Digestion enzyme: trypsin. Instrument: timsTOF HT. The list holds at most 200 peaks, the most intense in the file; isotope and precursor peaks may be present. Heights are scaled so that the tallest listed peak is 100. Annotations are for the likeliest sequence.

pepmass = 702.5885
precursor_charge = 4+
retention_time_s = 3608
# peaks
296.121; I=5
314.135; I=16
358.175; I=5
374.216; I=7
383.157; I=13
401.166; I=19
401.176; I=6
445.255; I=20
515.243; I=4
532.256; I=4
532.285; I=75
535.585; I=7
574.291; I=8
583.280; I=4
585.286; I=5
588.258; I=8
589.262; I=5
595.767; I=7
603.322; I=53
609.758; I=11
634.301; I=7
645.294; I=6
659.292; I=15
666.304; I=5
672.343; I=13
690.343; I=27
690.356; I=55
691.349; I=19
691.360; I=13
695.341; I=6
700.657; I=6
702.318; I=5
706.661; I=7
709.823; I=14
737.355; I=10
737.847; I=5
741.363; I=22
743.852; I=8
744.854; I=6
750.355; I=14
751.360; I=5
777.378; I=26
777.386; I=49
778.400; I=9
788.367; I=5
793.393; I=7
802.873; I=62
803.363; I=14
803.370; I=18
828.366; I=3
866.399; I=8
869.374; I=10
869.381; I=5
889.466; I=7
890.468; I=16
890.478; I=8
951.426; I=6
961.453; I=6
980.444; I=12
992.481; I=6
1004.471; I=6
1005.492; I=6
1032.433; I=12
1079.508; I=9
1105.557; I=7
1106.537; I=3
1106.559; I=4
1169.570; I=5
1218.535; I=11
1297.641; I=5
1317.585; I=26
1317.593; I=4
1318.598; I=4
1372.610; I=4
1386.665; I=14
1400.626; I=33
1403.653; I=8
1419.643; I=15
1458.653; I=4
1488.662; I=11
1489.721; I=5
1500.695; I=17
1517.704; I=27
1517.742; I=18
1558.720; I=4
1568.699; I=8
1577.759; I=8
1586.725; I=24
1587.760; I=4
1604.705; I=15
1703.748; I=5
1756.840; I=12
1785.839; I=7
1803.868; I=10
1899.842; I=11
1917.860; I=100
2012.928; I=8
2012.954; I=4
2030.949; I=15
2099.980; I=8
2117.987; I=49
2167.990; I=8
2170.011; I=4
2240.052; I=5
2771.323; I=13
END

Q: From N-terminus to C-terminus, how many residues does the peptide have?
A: Peptide length = 26 residues.

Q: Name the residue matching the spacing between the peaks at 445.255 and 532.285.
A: The spacing of 87.030 matches serine (S), whose residue mass is 87.032.

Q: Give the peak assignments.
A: 314.14 is b3-NH3+ | 358.18 is int. SAAQ | 374.22 is y3+ | 401.17 is int. SPTD | 445.26 is y4+ | 532.29 is y5+ | 535.59 is b14+++ | 588.26 is b5+ | 589.26 is b5+ isotope | 603.32 is y6+ | 609.76 is b10++ | 659.29 is b11++ | 672.34 is y7-H2O+ | 690.36 is y7+ | 691.36 is y7+ isotope | 695.34 is y14++ | 706.66 is b19+++ | 709.82 is b12++ | 737.36 is y15-NH3++ | 750.36 is b13-H2O++ | 777.39 is y8+ | 788.37 is b22+++ | 802.87 is b14++ | 803.37 is b14++ isotope | 869.37 is b8+ | 890.47 is y9+ | 961.45 is y18-NH3++ | 1005.49 is y10+ | 1032.43 is b9+ | 1106.54 is y11+ | 1218.54 is b10+ | 1317.59 is b11+ | 1318.60 is b11+ isotope | 1400.63 is b12-H2O+ | 1500.70 is b13-NH3+ | 1517.70 is b13+ | 1586.73 is b14-H2O+ | 1785.84 is b16-NH3+ | 1899.84 is b17-H2O+ | 1917.86 is b17+ | 2012.93 is b18-H2O+ | 2030.95 is b18+ | 2099.98 is b19-H2O+ | 2117.99 is b19+

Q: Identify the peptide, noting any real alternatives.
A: SDKEQSGHYWVTVSPTDLSSASAAQR, probability 99%

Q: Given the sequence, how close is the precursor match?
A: The theoretical m/z is 702.5862, which gives an error of +3.2 ppm.